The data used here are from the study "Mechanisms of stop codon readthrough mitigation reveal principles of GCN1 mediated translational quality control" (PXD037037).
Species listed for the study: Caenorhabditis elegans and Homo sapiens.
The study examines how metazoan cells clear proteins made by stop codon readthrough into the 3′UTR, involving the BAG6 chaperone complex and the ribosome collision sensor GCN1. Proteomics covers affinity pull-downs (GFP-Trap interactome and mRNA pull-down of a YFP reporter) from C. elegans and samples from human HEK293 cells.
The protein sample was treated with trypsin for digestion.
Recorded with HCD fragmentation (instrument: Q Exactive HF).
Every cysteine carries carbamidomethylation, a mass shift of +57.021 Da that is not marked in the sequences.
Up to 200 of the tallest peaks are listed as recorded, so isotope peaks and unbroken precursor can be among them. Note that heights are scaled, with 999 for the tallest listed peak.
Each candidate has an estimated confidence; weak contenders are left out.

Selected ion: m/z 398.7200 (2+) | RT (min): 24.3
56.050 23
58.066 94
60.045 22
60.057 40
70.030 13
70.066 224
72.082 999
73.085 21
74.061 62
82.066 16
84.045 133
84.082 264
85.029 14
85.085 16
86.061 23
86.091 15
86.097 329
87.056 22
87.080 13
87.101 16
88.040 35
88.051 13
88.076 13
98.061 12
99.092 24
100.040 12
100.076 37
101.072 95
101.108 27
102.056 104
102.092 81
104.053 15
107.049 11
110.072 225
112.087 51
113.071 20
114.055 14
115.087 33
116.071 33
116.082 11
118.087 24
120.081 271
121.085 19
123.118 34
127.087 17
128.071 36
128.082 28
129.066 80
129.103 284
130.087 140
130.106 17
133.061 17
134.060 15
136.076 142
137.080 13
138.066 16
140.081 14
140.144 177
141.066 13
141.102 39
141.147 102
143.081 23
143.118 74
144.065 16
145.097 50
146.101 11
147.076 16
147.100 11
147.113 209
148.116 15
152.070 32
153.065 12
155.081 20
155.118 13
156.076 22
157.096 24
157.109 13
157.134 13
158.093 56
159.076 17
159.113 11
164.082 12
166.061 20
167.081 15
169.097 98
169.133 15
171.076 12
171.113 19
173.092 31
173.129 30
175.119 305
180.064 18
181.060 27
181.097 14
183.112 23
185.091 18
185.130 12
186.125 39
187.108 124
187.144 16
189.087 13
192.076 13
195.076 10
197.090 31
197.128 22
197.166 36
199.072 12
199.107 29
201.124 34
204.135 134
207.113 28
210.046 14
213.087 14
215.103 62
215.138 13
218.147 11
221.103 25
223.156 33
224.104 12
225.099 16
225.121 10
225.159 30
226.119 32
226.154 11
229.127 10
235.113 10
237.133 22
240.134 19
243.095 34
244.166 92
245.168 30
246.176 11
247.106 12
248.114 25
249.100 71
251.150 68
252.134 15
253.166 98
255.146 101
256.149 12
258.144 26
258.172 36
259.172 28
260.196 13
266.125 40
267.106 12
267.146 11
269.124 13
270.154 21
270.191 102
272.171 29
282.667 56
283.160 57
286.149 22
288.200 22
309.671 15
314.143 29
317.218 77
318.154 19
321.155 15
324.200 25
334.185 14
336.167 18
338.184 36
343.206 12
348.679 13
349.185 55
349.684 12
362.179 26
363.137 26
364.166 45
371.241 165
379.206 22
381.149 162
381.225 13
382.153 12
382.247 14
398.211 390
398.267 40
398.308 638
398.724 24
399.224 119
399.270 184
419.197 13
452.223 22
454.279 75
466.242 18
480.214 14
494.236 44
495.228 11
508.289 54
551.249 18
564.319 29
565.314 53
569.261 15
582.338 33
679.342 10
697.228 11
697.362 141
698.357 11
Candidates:
1. VDQHLGK | high
Modifications: none
Monoisotopic mass: 795.4239 Da
Precursor mass error: +1.9 ppm
Explained intensity: 35%
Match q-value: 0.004
Protein: Myosin-4 (unc-54, P02566)
Protein positions: 552-558
Order not shown by the fragments: none
Assigned peaks: 72.082 Imm-V, 86.097 Imm-L/I, 129.103 y1-H2O, 84.082 Imm-K-NH3, 110.072 Imm-H, 147.113 y1, 697.362 y6, 130.087 y1-NH3, 204.135 y2, 84.045 Imm-Q-NH3, 187.108 a2, 101.072 Imm-Q, 317.218 y3, 454.279 y4, 215.103 b2, 283.160 y5-NH3 2+, 349.185 y6 2+, 565.314 y5-NH3, 494.236 DQHL internal, 186.125 y2-H2O, 88.040 Imm-D, 582.338 y5, 197.090 b2-H2O, 101.108 Imm-K, 452.223 a4, 73.085 Imm-V M+1, 130.106 y1-H2O M+1, 87.101 Imm-L/I M+1, 85.085 Imm-K-NH3 M+1, 148.116 y1 M+1, 480.214 b4, 349.684 y6 2+ M+1